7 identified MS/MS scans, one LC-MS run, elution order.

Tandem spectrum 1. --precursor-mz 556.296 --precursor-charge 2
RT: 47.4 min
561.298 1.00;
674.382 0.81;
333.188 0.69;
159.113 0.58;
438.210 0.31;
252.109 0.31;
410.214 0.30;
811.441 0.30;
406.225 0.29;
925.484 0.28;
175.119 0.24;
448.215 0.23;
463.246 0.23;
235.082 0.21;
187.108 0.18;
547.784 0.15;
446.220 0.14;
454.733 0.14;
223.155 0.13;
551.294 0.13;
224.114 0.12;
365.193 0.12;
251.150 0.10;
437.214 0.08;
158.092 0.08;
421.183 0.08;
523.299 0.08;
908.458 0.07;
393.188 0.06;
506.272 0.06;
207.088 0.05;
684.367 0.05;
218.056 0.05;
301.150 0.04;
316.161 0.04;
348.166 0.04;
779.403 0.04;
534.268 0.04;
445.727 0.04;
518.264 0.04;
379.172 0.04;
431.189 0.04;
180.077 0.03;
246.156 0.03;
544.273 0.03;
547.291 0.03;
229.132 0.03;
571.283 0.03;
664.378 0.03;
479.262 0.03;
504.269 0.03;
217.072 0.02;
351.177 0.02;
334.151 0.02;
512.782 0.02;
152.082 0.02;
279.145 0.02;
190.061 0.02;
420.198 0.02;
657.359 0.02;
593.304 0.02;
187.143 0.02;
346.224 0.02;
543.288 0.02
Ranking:
* SVNHILDSAR - confident
PTMs: none
Monoisotopic mass: 1110.5782 Da
Precursor neutral mass: 1110.577 Da
Identified fragments:
561.298 1.00 [y(5)];
674.382 0.81 [y(6)];
333.188 0.69 [y(3)];
159.113 0.58 [a(2)];
438.210 0.31 [b(4)];
252.109 0.31 [NH internal];
410.214 0.30 [a(4)];
811.441 0.30 [y(7)];
406.225 0.29 [y(7)++];
925.484 0.28 [y(8)];
175.119 0.24 [y(1)];
448.215 0.23 [y(4)];
463.246 0.23 [y(8)++];
235.082 0.21 [none];
187.108 0.18 [b(2)];
547.784 0.15 [precursor-NH3++];
446.220 0.14 [none];
454.733 0.14 [y(8)-NH3++];
223.155 0.13 [HI-CO internal];
551.294 0.13 [b(5)];
224.114 0.12 [NH-CO internal];
365.193 0.12 [NHI internal];
251.150 0.10 [HI internal];
437.214 0.08 [none];
158.092 0.08 [y(1)-NH3];
421.183 0.08 [b(4)-NH3];
523.299 0.08 [a(5)];
908.458 0.07 [y(8)-NH3];
393.188 0.06 [none];
506.272 0.06 [none];
207.088 0.05 [none];
684.367 0.05 [none];
218.056 0.05 [none];
301.150 0.04 [b(3)];
316.161 0.04 [y(3)-NH3];
348.166 0.04 [none];
779.403 0.04 [b(7)];
534.268 0.04 [b(5)-NH3];
445.727 0.04 [none];
518.264 0.04 [none];
379.172 0.04 [none];
431.189 0.04 [y(4)-NH3];
180.077 0.03 [none];
246.156 0.03 [y(2)];
544.273 0.03 [y(5)-NH3];
547.291 0.03 [precursor-H2O++];
229.132 0.03 [y(2)-NH3];
571.283 0.03 [none];
664.378 0.03 [b(6)];
479.262 0.03 [HILD internal];
504.269 0.03 [y(9)-NH3++];
217.072 0.02 [none];
351.177 0.02 [VNH internal];
334.151 0.02 [none];
512.782 0.02 [y(9)++];
152.082 0.02 [none];
279.145 0.02 [none];
190.061 0.02 [none];
420.198 0.02 [b(4)-H2O];
657.359 0.02 [y(6)-NH3];
593.304 0.02 [none];
187.143 0.02 [none];
346.224 0.02 [none];
543.288 0.02 [y(5)-H2O]

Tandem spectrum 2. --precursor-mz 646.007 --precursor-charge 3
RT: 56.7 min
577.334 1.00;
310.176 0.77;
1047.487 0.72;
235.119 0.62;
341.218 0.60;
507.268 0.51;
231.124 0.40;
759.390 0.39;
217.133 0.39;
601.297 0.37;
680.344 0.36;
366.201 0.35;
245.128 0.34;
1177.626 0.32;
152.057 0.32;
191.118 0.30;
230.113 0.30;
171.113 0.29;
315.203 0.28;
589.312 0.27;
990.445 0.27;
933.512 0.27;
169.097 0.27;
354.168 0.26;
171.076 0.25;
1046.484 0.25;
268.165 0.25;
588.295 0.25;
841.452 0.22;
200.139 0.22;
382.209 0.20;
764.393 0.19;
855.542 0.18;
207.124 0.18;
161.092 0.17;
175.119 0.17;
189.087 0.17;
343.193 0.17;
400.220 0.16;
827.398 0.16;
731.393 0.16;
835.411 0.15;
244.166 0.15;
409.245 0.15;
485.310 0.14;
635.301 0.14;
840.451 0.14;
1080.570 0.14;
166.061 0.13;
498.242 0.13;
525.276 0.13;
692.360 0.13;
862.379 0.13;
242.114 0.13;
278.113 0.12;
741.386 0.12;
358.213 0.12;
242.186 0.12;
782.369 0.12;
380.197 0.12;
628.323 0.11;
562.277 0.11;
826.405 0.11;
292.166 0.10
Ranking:
* STAKHPHPFLQDPAVYK - confident
PTMs: none
Monoisotopic mass: 1935.0003 Da
Precursor neutral mass: 1934.999 Da
Identified fragments:
577.334 1.00 [y(5)];
310.176 0.77 [y(2)];
1047.487 0.72 [none];
235.119 0.62 [none];
341.218 0.60 [none];
507.268 0.51 [b(5)-H2O];
231.124 0.40 [none];
759.390 0.39 [b(7)];
217.133 0.39 [none];
601.297 0.37 [PFLQD internal];
680.344 0.36 [b(12)++];
366.201 0.35 [none];
245.128 0.34 [none];
1177.626 0.32 [y(10)];
152.057 0.32 [none];
191.118 0.30 [none];
230.113 0.30 [none];
171.113 0.29 [none];
315.203 0.28 [none];
589.312 0.27 [y(10)++];
990.445 0.27 [none];
933.512 0.27 [y(8)];
169.097 0.27 [none];
354.168 0.26 [none];
171.076 0.25 [b(2)-H2O];
1046.484 0.25 [none];
268.165 0.25 [PAV internal];
588.295 0.25 [none];
841.452 0.22 [none];
200.139 0.22 [none];
382.209 0.20 [none];
764.393 0.19 [b(14)++];
855.542 0.18 [none];
207.124 0.18 [none];
161.092 0.17 [a(2)];
175.119 0.17 [none];
189.087 0.17 [b(2)];
343.193 0.17 [none];
400.220 0.16 [none];
827.398 0.16 [none];
731.393 0.16 [a(7)];
835.411 0.15 [none];
244.166 0.15 [none];
409.245 0.15 [y(3)];
485.310 0.14 [none];
635.301 0.14 [none];
840.451 0.14 [none];
1080.570 0.14 [y(9)];
166.061 0.13 [none];
498.242 0.13 [none];
525.276 0.13 [b(5)];
692.360 0.13 [y(6)];
862.379 0.13 [none];
242.114 0.13 [b(3)-H2O];
278.113 0.12 [none];
741.386 0.12 [b(7)-H2O];
358.213 0.12 [PFL internal];
242.186 0.12 [none];
782.369 0.12 [none];
380.197 0.12 [b(7)++];
628.323 0.11 [none];
562.277 0.11 [none];
826.405 0.11 [none];
292.166 0.10 [y(2)-H2O]

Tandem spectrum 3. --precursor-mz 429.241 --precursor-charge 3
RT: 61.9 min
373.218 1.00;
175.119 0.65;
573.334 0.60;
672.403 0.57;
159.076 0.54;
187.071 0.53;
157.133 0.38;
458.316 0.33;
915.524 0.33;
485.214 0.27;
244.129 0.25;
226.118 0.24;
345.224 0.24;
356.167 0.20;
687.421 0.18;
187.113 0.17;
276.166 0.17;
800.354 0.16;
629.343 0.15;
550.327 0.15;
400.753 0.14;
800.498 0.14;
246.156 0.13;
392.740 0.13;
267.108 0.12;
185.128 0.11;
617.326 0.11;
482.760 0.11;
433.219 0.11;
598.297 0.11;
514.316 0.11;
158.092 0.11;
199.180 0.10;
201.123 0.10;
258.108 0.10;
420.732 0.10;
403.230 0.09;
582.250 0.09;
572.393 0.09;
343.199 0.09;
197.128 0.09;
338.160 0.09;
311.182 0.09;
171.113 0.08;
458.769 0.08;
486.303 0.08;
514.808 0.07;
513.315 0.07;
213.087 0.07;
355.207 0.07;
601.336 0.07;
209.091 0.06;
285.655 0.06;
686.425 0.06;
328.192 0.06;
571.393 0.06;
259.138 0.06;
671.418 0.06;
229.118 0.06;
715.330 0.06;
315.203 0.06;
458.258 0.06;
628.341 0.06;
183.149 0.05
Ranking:
* GEAIDKVDIVAR - confident
PTMs: none
Monoisotopic mass: 1284.7038 Da
Precursor neutral mass: 1284.701 Da
Identified fragments:
373.218 1.00 [none];
175.119 0.65 [y(1)];
573.334 0.60 [y(5)];
672.403 0.57 [y(6)];
159.076 0.54 [a(2)];
187.071 0.53 [b(2)];
157.133 0.38 [AI-CO internal];
458.316 0.33 [none];
915.524 0.33 [y(8)];
485.214 0.27 [none];
244.129 0.25 [DK internal];
226.118 0.24 [none];
345.224 0.24 [y(3)];
356.167 0.20 [none];
687.421 0.18 [none];
187.113 0.17 [none];
276.166 0.17 [none];
800.354 0.16 [none];
629.343 0.15 [none];
550.327 0.15 [y(10)++];
400.753 0.14 [y(7)++];
800.498 0.14 [y(7)];
246.156 0.13 [y(2)];
392.740 0.13 [none];
267.108 0.12 [none];
185.128 0.11 [AI internal];
617.326 0.11 [none];
482.760 0.11 [none];
433.219 0.11 [none];
598.297 0.11 [none];
514.316 0.11 [none];
158.092 0.11 [y(1)-NH3];
199.180 0.10 [none];
201.123 0.10 [ID-CO internal];
258.108 0.10 [b(3)];
420.732 0.10 [none];
403.230 0.09 [none];
582.250 0.09 [none];
572.393 0.09 [none];
343.199 0.09 [DKV internal];
197.128 0.09 [none];
338.160 0.09 [none];
311.182 0.09 [none];
171.113 0.08 [VA internal];
458.769 0.08 [none];
486.303 0.08 [none];
514.808 0.07 [y(9)++];
513.315 0.07 [none];
213.087 0.07 [none];
355.207 0.07 [none];
601.336 0.07 [none];
209.091 0.06 [none];
285.655 0.06 [none];
686.425 0.06 [none];
328.192 0.06 [none];
571.393 0.06 [none];
259.138 0.06 [none];
671.418 0.06 [none];
229.118 0.06 [ID internal];
715.330 0.06 [none];
315.203 0.06 [none];
458.258 0.06 [none];
628.341 0.06 [none];
183.149 0.05 [none]
Probably co-isolated: AFHEISDIPTR (3+), giving 276.166 y(2), 373.218 y(3), 485.214 b(4), 486.303 y(4), 598.297 b(5), 800.354 b(7)

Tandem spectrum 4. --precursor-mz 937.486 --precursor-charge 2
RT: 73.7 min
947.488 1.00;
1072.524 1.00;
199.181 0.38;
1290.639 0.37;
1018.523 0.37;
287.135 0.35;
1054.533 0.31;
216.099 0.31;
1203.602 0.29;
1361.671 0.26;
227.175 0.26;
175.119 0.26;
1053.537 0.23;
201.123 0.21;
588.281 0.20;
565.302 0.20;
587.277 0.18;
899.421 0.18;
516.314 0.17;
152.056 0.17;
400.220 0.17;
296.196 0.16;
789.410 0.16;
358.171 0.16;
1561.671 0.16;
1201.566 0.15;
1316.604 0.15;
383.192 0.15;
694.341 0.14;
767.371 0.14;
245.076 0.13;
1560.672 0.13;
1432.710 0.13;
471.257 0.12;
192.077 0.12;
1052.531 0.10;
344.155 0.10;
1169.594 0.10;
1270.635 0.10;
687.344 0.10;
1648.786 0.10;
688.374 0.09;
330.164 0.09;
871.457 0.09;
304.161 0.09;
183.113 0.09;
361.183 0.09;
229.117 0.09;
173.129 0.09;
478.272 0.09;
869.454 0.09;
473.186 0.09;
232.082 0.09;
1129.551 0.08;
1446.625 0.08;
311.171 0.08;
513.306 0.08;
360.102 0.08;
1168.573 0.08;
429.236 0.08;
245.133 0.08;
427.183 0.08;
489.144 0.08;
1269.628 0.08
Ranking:
* IISQAASGQAPGVESSMLK - confident
PTMs: none
Monoisotopic mass: 1872.9615 Da
Precursor neutral mass: 1872.957 Da
Identified fragments:
947.488 1.00 [y(9)];
1072.524 1.00 [none];
199.181 0.38 [a(2)];
1290.639 0.37 [y(13)];
1018.523 0.37 [y(10)];
287.135 0.35 [SQA internal];
1054.533 0.31 [none];
216.099 0.31 [ASG internal];
1203.602 0.29 [y(12)];
1361.671 0.26 [y(14)];
227.175 0.26 [b(2)];
175.119 0.26 [none];
1053.537 0.23 [none];
201.123 0.21 [none];
588.281 0.20 [none];
565.302 0.20 [y(5)];
587.277 0.18 [none];
899.421 0.18 [none];
516.314 0.17 [none];
152.056 0.17 [none];
400.220 0.17 [ISQA internal];
296.196 0.16 [b(3)-H2O];
789.410 0.16 [none];
358.171 0.16 [SQAA internal];
1561.671 0.16 [none];
1201.566 0.15 [none];
1316.604 0.15 [none];
383.192 0.15 [PGVE internal];
694.341 0.14 [y(6)];
767.371 0.14 [none];
245.076 0.13 [none];
1560.672 0.13 [none];
1432.710 0.13 [y(15)];
471.257 0.12 [none];
192.077 0.12 [none];
1052.531 0.10 [none];
344.155 0.10 [ASGQ internal];
1169.594 0.10 [none];
1270.635 0.10 [none];
687.344 0.10 [none];
1648.786 0.10 [none];
688.374 0.09 [none];
330.164 0.09 [none];
871.457 0.09 [none];
304.161 0.09 [none];
183.113 0.09 [none];
361.183 0.09 [none];
229.117 0.09 [none];
173.129 0.09 [none];
478.272 0.09 [y(4)];
869.454 0.09 [none];
473.186 0.09 [none];
232.082 0.09 [none];
1129.551 0.08 [y(11)-NH3];
1446.625 0.08 [none];
311.171 0.08 [none];
513.306 0.08 [b(5)];
360.102 0.08 [none];
1168.573 0.08 [none];
429.236 0.08 [none];
245.133 0.08 [none];
427.183 0.08 [none];
489.144 0.08 [none];
1269.628 0.08 [none]
Probably co-isolated: VTIDEDEPGETGDLVER (2+), giving 175.119 y(1), 201.123 b(2), 304.161 y(2), 429.236 b(4), 516.314 y(4), 789.410 y(7), 1072.524 y(10), 1201.566 y(11), 1316.604 y(12), 1560.672 y(14)

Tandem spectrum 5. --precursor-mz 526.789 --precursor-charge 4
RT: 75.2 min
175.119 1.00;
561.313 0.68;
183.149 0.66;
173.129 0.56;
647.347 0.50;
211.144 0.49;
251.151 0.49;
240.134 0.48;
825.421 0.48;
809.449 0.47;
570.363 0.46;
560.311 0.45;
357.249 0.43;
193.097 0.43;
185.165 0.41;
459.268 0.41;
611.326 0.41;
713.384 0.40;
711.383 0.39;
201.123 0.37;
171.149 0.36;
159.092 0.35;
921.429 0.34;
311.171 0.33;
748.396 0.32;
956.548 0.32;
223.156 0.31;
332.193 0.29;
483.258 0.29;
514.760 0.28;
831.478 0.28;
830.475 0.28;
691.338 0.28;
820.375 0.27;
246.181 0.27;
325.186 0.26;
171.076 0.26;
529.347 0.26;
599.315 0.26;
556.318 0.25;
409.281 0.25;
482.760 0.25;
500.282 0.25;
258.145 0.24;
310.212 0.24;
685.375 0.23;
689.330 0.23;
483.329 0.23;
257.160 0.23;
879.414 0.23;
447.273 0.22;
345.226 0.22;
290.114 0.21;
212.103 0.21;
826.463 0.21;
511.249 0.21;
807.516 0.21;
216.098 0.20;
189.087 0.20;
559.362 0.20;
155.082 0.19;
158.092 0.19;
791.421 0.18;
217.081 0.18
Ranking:
* EKDGVPLKVVYQTSTNAVR - fairly confident
PTMs: none
Monoisotopic mass: 2103.1324 Da
Precursor neutral mass: 2103.127 Da
Identified fragments:
175.119 1.00 [y(1)];
561.313 0.68 [none];
183.149 0.66 [none];
173.129 0.56 [none];
647.347 0.50 [y(6)];
211.144 0.49 [none];
251.151 0.49 [none];
240.134 0.48 [b(2)-H2O];
825.421 0.48 [none];
809.449 0.47 [none];
570.363 0.46 [none];
560.311 0.45 [y(5)];
357.249 0.43 [none];
193.097 0.43 [none];
185.165 0.41 [none];
459.268 0.41 [y(4)];
611.326 0.41 [none];
713.384 0.40 [none];
711.383 0.39 [none];
201.123 0.37 [none];
171.149 0.36 [none];
159.092 0.35 [none];
921.429 0.34 [none];
311.171 0.33 [none];
748.396 0.32 [y(7)];
956.548 0.32 [none];
223.156 0.31 [none];
332.193 0.29 [none];
483.258 0.29 [none];
514.760 0.28 [none];
831.478 0.28 [none];
830.475 0.28 [none];
691.338 0.28 [none];
820.375 0.27 [none];
246.181 0.27 [none];
325.186 0.26 [none];
171.076 0.26 [none];
529.347 0.26 [none];
599.315 0.26 [none];
556.318 0.25 [none];
409.281 0.25 [none];
482.760 0.25 [none];
500.282 0.25 [none];
258.145 0.24 [b(2)];
310.212 0.24 [VPL internal];
685.375 0.23 [none];
689.330 0.23 [none];
483.329 0.23 [none];
257.160 0.23 [y(2)-NH3];
879.414 0.23 [none];
447.273 0.22 [none];
345.226 0.22 [y(3)];
290.114 0.21 [none];
212.103 0.21 [none];
826.463 0.21 [none];
511.249 0.21 [b(5)-H2O];
807.516 0.21 [none];
216.098 0.20 [none];
189.087 0.20 [none];
559.362 0.20 [none];
155.082 0.19 [none];
158.092 0.19 [y(1)-NH3];
791.421 0.18 [none];
217.081 0.18 [none]

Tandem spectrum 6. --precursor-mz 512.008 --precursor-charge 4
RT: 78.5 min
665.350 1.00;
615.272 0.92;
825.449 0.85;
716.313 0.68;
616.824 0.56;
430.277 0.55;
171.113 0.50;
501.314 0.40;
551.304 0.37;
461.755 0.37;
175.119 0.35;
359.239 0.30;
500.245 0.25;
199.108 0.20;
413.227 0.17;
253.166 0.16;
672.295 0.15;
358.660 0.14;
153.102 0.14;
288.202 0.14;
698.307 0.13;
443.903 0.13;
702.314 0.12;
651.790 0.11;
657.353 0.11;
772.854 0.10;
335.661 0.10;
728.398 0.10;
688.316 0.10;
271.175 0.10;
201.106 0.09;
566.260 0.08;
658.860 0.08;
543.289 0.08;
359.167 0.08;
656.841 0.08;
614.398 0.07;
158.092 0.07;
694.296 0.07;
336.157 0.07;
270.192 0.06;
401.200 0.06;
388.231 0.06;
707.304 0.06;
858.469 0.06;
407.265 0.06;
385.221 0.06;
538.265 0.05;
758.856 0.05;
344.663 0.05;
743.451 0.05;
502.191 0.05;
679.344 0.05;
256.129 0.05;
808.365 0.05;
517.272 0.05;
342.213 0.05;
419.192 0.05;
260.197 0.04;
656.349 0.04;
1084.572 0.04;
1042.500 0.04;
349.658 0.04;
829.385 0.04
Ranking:
* LRDDDTPMSRDELAAALR - confident
PTMs: none
Monoisotopic mass: 2044.0008 Da
Precursor neutral mass: 2044.003 Da
Identified fragments:
665.350 1.00 [y(12)++];
615.272 0.92 [b(5)];
825.449 0.85 [none];
716.313 0.68 [none];
616.824 0.56 [y(11)++];
430.277 0.55 [y(4)];
171.113 0.50 [TP-CO internal];
501.314 0.40 [y(5)];
551.304 0.37 [y(10)++];
461.755 0.37 [none];
175.119 0.35 [y(1)];
359.239 0.30 [y(3)];
500.245 0.25 [b(4)];
199.108 0.20 [TP internal];
413.227 0.17 [none];
253.166 0.16 [b(2)-NH3];
672.295 0.15 [none];
358.660 0.14 [b(6)++];
153.102 0.14 [none];
288.202 0.14 [y(2)];
698.307 0.13 [b(6)-H2O];
443.903 0.13 [y(12)+++];
702.314 0.12 [none];
651.790 0.11 [b(11)++];
657.353 0.11 [none];
772.854 0.10 [b(13)++];
335.661 0.10 [none];
728.398 0.10 [none];
688.316 0.10 [none];
271.175 0.10 [y(2)-NH3];
201.106 0.09 [none];
566.260 0.08 [none];
658.860 0.08 [none];
543.289 0.08 [none];
359.167 0.08 [SRD internal];
656.841 0.08 [y(12)-NH3++];
614.398 0.07 [y(6)];
158.092 0.07 [y(1)-NH3];
694.296 0.07 [none];
336.157 0.07 [none];
270.192 0.06 [b(2)];
401.200 0.06 [none];
388.231 0.06 [none];
707.304 0.06 [b(12)-H2O++];
858.469 0.06 [y(8)];
407.265 0.06 [none];
385.221 0.06 [b(3)];
538.265 0.05 [none];
758.856 0.05 [none];
344.663 0.05 [none];
743.451 0.05 [none];
502.191 0.05 [RDDD internal];
679.344 0.05 [none];
256.129 0.05 [none];
808.365 0.05 [b(14)++];
517.272 0.05 [none];
342.213 0.05 [y(3)-NH3];
419.192 0.05 [none];
260.197 0.04 [none];
656.349 0.04 [y(12)-H2O++];
1084.572 0.04 [y(10)-NH3];
1042.500 0.04 [none];
349.658 0.04 [b(6)-H2O++];
829.385 0.04 [none]

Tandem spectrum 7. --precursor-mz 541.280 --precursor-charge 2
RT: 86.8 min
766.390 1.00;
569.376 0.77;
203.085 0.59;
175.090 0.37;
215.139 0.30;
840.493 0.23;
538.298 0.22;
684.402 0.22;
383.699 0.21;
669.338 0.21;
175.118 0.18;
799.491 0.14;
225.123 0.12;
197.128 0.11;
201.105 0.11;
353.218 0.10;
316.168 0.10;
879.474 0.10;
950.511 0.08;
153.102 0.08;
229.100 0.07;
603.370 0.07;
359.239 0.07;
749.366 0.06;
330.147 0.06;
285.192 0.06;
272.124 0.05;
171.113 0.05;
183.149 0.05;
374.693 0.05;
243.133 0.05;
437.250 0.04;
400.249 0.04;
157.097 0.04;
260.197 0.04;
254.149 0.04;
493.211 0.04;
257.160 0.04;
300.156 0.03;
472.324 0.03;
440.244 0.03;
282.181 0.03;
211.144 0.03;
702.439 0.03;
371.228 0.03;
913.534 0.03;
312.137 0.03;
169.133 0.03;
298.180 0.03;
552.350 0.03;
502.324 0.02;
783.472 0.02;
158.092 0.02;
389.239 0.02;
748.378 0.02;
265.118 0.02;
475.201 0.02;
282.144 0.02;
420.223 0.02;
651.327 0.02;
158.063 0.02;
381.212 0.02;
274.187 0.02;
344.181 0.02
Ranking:
* MALPMTYVR - confident
PTMs: none
Monoisotopic mass: 1080.5460 Da
Precursor neutral mass: 1080.545 Da
Identified fragments:
766.390 1.00 [y(6)];
569.376 0.77 [none];
203.085 0.59 [b(2)];
175.090 0.37 [a(2)];
215.139 0.30 [none];
840.493 0.23 [none];
538.298 0.22 [y(4)];
684.402 0.22 [none];
383.699 0.21 [y(6)++];
669.338 0.21 [y(5)];
175.118 0.18 [y(1)];
799.491 0.14 [none];
225.123 0.12 [none];
197.128 0.11 [none];
201.105 0.11 [PM-CO internal];
353.218 0.10 [none];
316.168 0.10 [b(3)];
879.474 0.10 [y(7)];
950.511 0.08 [y(8)];
153.102 0.08 [none];
229.100 0.07 [PM internal];
603.370 0.07 [none];
359.239 0.07 [none];
749.366 0.06 [y(6)-NH3];
330.147 0.06 [PMT internal];
285.192 0.06 [none];
272.124 0.05 [none];
171.113 0.05 [none];
183.149 0.05 [LP-CO internal];
374.693 0.05 [y(6)-H2O++];
243.133 0.05 [none];
437.250 0.04 [y(3)];
400.249 0.04 [none];
157.097 0.04 [none];
260.197 0.04 [none];
254.149 0.04 [none];
493.211 0.04 [PMTY internal];
257.160 0.04 [y(2)-NH3];
300.156 0.03 [none];
472.324 0.03 [none];
440.244 0.03 [y(7)++];
282.181 0.03 [ALP internal];
211.144 0.03 [LP internal];
702.439 0.03 [none];
371.228 0.03 [none];
913.534 0.03 [none];
312.137 0.03 [PMT-H2O internal];
169.133 0.03 [none];
298.180 0.03 [none];
552.350 0.03 [none];
502.324 0.02 [none];
783.472 0.02 [none];
158.092 0.02 [y(1)-NH3];
389.239 0.02 [none];
748.378 0.02 [y(6)-H2O];
265.118 0.02 [TY internal];
475.201 0.02 [none];
282.144 0.02 [none];
420.223 0.02 [y(3)-NH3];
651.327 0.02 [y(5)-H2O];
158.063 0.02 [none];
381.212 0.02 [none];
274.187 0.02 [y(2)];
344.181 0.02 [none]
Probably co-isolated: ELGVDPIALR (2+), giving 243.133 b(2), 300.156 b(3), 359.239 y(3), 472.324 y(4), 569.376 y(5), 684.402 y(6), 783.472 y(7), 840.493 y(8)

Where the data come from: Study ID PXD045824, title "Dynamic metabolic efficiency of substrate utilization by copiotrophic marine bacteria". Species in the dataset: Alteromonas macleodii and Ruegeria pomeroyi DSS-3. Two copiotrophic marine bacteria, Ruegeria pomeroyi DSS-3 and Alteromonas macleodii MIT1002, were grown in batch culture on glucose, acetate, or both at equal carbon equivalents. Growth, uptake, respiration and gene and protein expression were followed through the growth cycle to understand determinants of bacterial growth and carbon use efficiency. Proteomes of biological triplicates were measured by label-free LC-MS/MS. Experimental condition: strain: DSS-3; material: cells; medium: glucose + acetate. Digestion enzyme: trypsin. Mass spectrometer used: Orbitrap Fusion.